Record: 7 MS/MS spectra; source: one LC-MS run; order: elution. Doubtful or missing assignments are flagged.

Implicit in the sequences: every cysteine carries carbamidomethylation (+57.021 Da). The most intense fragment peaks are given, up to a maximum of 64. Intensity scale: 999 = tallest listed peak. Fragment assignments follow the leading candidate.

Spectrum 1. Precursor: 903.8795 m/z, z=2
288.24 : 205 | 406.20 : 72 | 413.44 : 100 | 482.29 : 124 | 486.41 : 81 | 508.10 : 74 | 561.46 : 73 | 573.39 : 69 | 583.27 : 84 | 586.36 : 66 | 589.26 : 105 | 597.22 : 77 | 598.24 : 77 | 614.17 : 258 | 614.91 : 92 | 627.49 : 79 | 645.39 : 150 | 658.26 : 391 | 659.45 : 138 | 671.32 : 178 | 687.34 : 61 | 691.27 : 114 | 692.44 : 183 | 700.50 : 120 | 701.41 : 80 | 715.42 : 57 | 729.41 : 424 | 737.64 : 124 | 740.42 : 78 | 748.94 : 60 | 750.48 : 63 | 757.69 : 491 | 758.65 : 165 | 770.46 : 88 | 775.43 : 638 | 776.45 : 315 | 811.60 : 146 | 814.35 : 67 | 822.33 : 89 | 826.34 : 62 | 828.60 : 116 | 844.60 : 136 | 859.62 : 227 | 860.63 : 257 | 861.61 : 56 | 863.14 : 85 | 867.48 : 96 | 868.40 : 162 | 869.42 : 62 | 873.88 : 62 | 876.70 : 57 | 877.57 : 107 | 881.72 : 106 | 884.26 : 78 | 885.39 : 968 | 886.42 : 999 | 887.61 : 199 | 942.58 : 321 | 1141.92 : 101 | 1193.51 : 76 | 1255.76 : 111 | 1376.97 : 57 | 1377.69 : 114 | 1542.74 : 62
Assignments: 413.44 = y(3), 729.41 = y(6), 828.60 = y(7), 942.58 = y(8), 1255.76 = y(12), 700.50 = y(14)(2+), 822.33 = y(16)(2+), 737.64 = b(8), 1193.51 = b(12), 482.29 = y(4)-H2O, 811.60 = y(7)-NH3, 748.94 = y(15)-H2O(2+), 1377.69 = b(14)-NH3, 757.69 = y(15)(2+) or b(15)-H2O(2+)
Match: YEN[Deamidated]GSGGAQNVDNSHTR - probable, 95%
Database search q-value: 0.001
Order not fixed by the main ion series: E2-N3, G4-S5, G6-A8, N13-S14, H15-R17

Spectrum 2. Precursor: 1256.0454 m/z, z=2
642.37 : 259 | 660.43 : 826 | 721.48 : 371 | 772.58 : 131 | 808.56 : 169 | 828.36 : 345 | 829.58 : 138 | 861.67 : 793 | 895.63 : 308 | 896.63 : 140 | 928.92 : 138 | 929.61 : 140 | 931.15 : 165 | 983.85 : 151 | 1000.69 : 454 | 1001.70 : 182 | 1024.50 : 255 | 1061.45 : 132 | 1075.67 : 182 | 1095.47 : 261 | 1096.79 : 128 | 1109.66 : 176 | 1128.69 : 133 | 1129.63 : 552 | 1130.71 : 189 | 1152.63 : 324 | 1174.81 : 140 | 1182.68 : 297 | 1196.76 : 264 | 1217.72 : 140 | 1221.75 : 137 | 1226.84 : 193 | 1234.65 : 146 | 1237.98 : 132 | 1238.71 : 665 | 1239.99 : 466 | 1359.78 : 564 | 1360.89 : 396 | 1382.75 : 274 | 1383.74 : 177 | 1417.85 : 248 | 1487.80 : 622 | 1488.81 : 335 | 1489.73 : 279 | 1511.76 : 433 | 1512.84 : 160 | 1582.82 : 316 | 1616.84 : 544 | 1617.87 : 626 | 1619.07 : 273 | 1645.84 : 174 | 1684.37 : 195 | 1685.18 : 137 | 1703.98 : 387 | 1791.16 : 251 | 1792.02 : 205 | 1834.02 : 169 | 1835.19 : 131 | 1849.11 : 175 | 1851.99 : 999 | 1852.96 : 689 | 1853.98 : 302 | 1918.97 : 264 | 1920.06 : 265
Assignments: 721.48 = y(7), 808.56 = y(8), 895.63 = y(9), 1024.50 = y(10), 1095.47 = y(11), 1152.63 = y(12), 1382.75 = y(14), 1511.76 = y(15), 1582.82 = y(16), 1851.99 = y(19), 660.43 = b(6), 929.61 = b(9), 1000.69 = b(10), 1129.63 = b(11), 1359.78 = b(13), 1487.80 = b(15), 1616.84 = b(16), 1703.98 = b(17), 1918.97 = b(20), 1182.68 = b(24)(2+), 1834.02 = y(19)-H2O, 642.37 = b(6)-H2O, 896.63 = y(9) iso1, 1001.70 = b(10) iso1, 1130.71 = b(11) iso1, 1360.89 = b(13) iso1, 1383.74 = y(14) iso1, 1488.81 = b(15) iso1, 1512.84 = y(15) iso1, 1617.87 = b(16) iso1, 1835.19 = y(19)-H2O iso1, 1852.96 = y(19) iso1, 1920.06 = b(20) iso1
Match: KAAEMEPATAEETGAESSGATESQE - secure, 99%
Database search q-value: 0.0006
Peptide ends: one end was not made by the enzyme
Order not fixed by the main ion series: K1-E6, P7-T9, E12-T13, G19-A20, T21-Q24

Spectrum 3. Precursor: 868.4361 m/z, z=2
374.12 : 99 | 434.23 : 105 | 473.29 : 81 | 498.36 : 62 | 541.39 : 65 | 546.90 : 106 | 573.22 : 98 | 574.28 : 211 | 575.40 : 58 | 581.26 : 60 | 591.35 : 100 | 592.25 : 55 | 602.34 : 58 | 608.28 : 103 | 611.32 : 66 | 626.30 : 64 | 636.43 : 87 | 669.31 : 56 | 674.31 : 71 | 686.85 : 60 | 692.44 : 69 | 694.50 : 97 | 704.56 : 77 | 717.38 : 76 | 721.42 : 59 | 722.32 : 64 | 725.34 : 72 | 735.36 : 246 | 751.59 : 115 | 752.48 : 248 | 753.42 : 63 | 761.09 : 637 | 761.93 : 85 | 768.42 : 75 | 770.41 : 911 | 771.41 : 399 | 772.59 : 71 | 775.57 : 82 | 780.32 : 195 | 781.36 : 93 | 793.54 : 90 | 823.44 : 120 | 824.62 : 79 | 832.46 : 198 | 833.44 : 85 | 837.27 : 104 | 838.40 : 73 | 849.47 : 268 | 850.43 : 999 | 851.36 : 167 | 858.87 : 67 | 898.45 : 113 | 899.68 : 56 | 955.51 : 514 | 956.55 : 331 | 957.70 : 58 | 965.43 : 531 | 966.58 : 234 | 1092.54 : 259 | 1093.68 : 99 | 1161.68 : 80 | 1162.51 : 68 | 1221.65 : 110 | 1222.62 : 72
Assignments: 374.12 = y(3), 473.29 = y(4), 574.28 = y(5), 770.41 = y(7), 898.45 = y(8), 955.51 = y(9), 1092.54 = y(10), 546.90 = y(10)(2+), 1221.65 = y(11), 611.32 = y(11)(2+), 725.34 = y(13)(2+), 761.09 = y(14)(2+), 780.32 = b(7), 837.27 = b(8), 965.43 = b(9), 581.26 = b(11)(2+), 858.87 = prec-H2O(2+), 575.40 = y(5) iso1, 771.41 = y(7) iso1, 781.36 = b(7) iso1, 956.55 = y(9) iso1, 966.58 = b(9) iso1, 1093.68 = y(10) iso1, 1222.62 = y(11) iso1
Match: VDALDEHGQPVTVQAR as its M+1 isotope - probable, 90%
Order not fixed by the main ion series: V1-D2, L4-D5, P10-V11, Q14-R16

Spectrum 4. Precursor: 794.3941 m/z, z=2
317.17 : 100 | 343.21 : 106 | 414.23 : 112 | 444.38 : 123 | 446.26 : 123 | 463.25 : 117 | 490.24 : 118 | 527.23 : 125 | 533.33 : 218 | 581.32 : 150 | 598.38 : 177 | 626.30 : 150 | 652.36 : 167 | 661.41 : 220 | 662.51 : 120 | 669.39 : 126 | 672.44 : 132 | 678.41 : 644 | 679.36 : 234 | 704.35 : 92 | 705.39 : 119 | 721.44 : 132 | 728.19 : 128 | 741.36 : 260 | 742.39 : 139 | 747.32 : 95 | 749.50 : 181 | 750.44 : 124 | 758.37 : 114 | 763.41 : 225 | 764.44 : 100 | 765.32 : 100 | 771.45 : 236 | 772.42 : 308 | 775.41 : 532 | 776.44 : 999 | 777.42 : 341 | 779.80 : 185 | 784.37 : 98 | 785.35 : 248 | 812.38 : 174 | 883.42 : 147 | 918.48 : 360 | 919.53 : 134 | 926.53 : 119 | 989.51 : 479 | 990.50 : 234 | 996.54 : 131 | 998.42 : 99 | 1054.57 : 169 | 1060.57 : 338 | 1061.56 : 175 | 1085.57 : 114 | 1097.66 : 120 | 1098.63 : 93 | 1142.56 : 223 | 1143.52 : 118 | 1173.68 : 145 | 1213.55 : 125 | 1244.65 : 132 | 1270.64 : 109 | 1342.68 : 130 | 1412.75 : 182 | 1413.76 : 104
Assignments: 317.17 = y(3), 446.26 = y(4), 533.33 = y(5), 661.41 = y(6), 918.48 = y(8), 989.51 = y(9), 1060.57 = y(10), 1173.68 = y(11), 1244.65 = y(12), 672.44 = y(13)(2+), 343.21 = b(3), 414.23 = b(4), 527.23 = b(5), 598.38 = b(6), 669.39 = b(7), 926.53 = b(9), 1054.57 = b(10), 1270.64 = b(12), 1412.75 = b(14), 771.45 = y(7)-H2O, 772.42 = y(7)-NH3, 581.32 = b(6)-NH3, 652.36 = b(7)-NH3, 662.51 = y(6) iso1, 919.53 = y(8) iso1, 990.50 = y(9) iso1, 1061.56 = y(10) iso1, 1413.76 = b(14) iso1
Match: NEVALAAEQQSEAAR as its M+1 isotope - secure, 99%
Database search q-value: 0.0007
Order not fixed by the main ion series: N1-E2, E8-Q9

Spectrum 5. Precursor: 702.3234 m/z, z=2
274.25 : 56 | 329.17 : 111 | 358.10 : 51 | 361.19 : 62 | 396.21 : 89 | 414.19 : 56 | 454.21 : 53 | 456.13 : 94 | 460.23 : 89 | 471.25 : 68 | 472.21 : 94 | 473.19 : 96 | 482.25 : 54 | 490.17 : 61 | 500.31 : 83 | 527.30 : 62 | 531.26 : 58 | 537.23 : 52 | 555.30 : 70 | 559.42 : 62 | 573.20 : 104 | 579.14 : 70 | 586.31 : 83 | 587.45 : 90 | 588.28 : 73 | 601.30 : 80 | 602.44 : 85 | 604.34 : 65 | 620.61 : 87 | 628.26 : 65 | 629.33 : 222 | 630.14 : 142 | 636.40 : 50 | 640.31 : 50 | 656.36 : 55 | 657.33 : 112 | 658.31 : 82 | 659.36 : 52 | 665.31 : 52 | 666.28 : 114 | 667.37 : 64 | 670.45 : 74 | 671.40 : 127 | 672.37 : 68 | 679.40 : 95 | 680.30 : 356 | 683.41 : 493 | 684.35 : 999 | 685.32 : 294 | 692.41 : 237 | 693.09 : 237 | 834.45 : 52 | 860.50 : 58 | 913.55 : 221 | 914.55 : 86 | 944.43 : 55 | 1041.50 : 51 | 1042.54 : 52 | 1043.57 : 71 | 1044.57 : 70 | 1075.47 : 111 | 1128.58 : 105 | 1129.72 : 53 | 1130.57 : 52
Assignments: 329.17 = y(3), 460.23 = y(4), 274.25 = b(2), 944.43 = b(9), 1075.47 = b(10), 656.36 = b(6)-NH3, 602.44 = y(6) or b(5)
Match: LCEQAAEAAMPGR - outside chance, 35%

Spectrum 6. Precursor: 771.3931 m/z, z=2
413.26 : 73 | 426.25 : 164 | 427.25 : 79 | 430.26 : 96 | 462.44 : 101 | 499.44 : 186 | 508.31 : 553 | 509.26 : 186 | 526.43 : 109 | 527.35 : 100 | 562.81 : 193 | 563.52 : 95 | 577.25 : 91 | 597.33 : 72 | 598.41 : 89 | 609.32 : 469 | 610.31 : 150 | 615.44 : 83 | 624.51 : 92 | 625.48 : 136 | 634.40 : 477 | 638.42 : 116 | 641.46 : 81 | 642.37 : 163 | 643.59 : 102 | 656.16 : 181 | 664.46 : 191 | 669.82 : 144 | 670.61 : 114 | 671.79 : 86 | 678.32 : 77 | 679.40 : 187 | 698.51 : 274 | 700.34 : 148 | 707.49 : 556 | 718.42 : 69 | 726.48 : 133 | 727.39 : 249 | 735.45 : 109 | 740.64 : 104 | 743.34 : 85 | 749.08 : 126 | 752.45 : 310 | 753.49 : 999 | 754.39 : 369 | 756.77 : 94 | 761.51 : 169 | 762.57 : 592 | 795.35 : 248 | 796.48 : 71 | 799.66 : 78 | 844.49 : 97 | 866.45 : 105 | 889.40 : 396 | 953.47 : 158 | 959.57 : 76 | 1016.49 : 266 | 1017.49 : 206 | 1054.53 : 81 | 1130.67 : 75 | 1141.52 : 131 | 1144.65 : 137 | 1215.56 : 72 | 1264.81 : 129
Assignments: 462.44 = y(4), 577.25 = y(5), 844.49 = y(8), 959.57 = y(9), 1016.49 = y(10), 1144.65 = y(11), 1215.56 = y(12), 679.40 = y(14)(2+), 526.43 = b(6), 698.51 = b(8), 866.45 = b(10), 508.31 = b(6)-H2O, 752.45 = b(9)-NH3, 762.57 = prec-H2O(2+), 1017.49 = y(10) iso1
Match: LAAAAQGDAPVDMVGR - secure, 99%
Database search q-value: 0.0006
Peptide ends: one end was not made by the enzyme
Order not fixed by the main ion series: L1-A2, A9-P10, M13-R16

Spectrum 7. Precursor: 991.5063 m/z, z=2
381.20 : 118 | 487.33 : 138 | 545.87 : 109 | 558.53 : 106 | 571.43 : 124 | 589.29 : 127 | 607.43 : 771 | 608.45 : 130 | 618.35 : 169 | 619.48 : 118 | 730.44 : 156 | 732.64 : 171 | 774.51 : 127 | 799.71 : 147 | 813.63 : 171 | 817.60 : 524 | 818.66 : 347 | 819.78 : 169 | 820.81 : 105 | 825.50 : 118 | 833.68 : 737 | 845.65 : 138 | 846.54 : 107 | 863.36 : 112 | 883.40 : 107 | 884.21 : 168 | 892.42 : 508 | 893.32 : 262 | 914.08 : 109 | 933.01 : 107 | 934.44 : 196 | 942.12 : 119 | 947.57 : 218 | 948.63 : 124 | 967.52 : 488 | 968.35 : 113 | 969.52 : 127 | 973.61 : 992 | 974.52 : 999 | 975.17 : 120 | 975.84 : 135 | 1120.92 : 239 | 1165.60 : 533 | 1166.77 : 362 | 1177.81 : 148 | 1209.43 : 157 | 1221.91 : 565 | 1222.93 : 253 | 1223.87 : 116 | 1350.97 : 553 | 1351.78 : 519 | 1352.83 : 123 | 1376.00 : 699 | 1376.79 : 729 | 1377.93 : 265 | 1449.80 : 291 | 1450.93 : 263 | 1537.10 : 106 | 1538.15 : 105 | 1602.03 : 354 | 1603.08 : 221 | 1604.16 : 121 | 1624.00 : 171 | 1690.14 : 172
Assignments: 381.20 = y(3), 607.43 = y(5), 817.60 = y(7), 973.61 = y(8), 1120.92 = y(9), 1221.91 = y(10), 1350.97 = y(11), 1449.80 = y(12), 1537.10 = y(13), 1624.00 = y(14), 892.42 = y(15)(2+), 942.12 = y(16)(2+), 1165.60 = b(10), 1376.00 = b(12), 1602.03 = b(14), 799.71 = y(7)-H2O, 608.45 = y(5) iso1, 818.66 = y(7) iso1, 1166.77 = b(10) iso1, 1222.93 = y(10) iso1, 1351.78 = y(11) iso1, 1450.93 = y(12) iso1, 1538.15 = y(13) iso1, 1603.08 = b(14) iso1
Match: VVCSSVETFRPLPESFK - secure, 99%
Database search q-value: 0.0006
Peptide ends: one end was not made by the enzyme
Order not fixed by the main ion series: P11-L12, P13-E14, S15-K17

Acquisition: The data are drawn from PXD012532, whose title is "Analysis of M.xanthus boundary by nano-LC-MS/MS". Species of origin: Myxococcus xanthus DK 1622. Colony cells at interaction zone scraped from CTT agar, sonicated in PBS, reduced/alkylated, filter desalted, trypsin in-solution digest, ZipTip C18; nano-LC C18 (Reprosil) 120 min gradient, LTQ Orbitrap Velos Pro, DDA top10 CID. Conditions of this sample: strain: DK1622; material: colony cells from interaction zone; medium: CTT agar (1.5%); pairing: wild type with wild type (non-boundary); genotype: wild type. Protein digestion was performed with trypsin. Spectra were acquired by CID fragmentation; the instrument was LTQ Orbitrap Velos. Fragment tolerance: 0.5 m/z.